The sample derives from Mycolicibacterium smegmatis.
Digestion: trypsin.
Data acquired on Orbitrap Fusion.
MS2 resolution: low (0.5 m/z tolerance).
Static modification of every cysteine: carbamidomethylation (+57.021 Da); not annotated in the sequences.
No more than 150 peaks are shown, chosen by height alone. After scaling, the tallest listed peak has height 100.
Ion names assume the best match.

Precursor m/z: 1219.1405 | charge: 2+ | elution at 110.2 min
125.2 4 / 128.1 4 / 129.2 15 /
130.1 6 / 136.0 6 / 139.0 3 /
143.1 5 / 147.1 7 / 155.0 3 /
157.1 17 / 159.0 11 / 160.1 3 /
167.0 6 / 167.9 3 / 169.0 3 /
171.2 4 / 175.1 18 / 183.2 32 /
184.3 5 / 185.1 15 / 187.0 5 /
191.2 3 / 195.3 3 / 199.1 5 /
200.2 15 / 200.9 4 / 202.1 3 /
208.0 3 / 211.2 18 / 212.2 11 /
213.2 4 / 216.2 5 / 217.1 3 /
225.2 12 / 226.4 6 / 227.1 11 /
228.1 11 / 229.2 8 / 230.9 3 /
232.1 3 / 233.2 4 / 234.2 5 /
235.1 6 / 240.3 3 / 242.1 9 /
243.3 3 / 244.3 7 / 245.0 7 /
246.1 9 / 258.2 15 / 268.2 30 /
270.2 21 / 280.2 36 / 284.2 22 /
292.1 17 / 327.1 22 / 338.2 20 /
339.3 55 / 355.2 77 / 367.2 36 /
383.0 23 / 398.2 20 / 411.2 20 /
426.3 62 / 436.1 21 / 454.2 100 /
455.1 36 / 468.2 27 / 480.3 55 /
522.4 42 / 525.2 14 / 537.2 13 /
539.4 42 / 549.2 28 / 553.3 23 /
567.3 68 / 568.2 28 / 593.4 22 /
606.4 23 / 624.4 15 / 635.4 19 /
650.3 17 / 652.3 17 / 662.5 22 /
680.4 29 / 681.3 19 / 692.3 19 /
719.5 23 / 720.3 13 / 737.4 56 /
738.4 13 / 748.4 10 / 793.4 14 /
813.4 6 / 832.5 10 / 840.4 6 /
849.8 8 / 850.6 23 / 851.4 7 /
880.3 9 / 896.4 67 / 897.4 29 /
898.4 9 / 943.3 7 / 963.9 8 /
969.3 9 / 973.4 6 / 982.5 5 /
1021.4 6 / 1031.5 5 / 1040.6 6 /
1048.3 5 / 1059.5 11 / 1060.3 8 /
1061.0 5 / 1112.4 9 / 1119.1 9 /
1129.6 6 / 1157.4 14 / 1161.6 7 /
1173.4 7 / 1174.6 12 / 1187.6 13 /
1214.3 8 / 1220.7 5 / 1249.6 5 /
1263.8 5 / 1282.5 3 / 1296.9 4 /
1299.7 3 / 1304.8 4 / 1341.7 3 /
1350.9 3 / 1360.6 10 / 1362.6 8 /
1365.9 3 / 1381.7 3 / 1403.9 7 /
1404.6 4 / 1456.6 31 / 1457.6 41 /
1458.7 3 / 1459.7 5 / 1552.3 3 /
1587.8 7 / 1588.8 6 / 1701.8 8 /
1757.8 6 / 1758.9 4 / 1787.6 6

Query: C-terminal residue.
Arginine, R.

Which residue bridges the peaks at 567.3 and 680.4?
It works out to 113.1, which fits leucine or isoleucine (L/I) (residue mass 113.1).

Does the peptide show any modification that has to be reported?
Modifications to report: none.

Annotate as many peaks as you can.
[(454.2, "b5"), (355.2, "b4"), (567.3, "b6"), (896.4, "y7"), (426.3, "a5"), (737.4, "b8"), (539.4, "a6"), (455.1, "b5+i"), (280.2, "b3-H2O"), (1456.6, "y11"), (897.4, "y7+i"), (680.4, "b7"), (568.2, "b6+i"), (549.2, "b6-H2O"), (719.5, "b8-H2O"), (850.6, "b9"), (662.5, "b7-H2O"), (327.1, "a4 or y3-H2O"), (270.2, "a3"), (338.2, "b4-NH3"), (175.1, "y1"), (157.1, "a2 or y1-H2O"), (185.1, "b2"), (720.3, "b8-H2O+i"), (738.4, "b8+i"), (159.0, "immonium W"), (1059.5, "y8"), (832.5, "b9-H2O"), (246.1, "y2"), (1060.3, "y8+i"), (1587.8, "y12"), (851.4, "b9+i"), (1588.8, "y12+i"), (1757.8, "y14"), (167.0, "b2-H2O"), (136.0, "immonium Y"), (1758.9, "y14+i")]

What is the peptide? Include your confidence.
* SPIGVLLGIMPWNYPYYQVAR: high

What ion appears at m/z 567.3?
The peak at m/z 567.3 comes from b6, that is, the first 6 residues (SPIGVL), charge 1+.